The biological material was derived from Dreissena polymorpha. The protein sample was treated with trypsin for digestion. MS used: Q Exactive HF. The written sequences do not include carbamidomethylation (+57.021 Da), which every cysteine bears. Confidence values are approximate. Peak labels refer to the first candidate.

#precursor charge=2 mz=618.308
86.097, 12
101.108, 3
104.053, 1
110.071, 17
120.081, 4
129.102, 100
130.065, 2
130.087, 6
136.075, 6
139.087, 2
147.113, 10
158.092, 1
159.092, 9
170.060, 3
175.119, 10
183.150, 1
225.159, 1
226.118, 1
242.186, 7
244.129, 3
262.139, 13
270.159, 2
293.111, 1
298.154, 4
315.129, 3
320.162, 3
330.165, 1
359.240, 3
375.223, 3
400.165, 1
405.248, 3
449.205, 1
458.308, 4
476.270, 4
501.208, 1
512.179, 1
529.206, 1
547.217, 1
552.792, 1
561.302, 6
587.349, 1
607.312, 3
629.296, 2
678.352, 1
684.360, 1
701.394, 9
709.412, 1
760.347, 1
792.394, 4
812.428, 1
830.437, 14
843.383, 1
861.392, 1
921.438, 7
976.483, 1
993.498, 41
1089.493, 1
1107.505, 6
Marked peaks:
147.113	y1 +K
262.139	y2 +D
375.223	y3 +I
476.270	y4 +T
607.312	y5 +M
678.352	y6 +A
792.394	y7 +N
921.438	y8 +E
1107.505	y9 +W
629.296	b5
760.347	b6 +M
861.392	b7 +T
1089.493	b9 +ID
129.102	y1-H2O
130.087	y1-NH3
244.129	y2-H2O
298.154	b2-NH3
843.383	b7-H2O
101.108	a1
315.129	internal ENA
330.165	internal TID
501.208	internal WENA
86.097	imm. L/I
104.053	imm. M
159.092	imm. W
Proposed peptide: KWENAMTIDK
P(correct): 0.99
PTMs: none | Chemical formula: C54H86N14O17S | Monoisotopic mass: 1234.6016 Da | Matched intensity: 56% | Bonds covered: 9 of 9 | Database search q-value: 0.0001 | Measured neutral mass: 1234.601 Da | Residues whose order the peaks leave open: none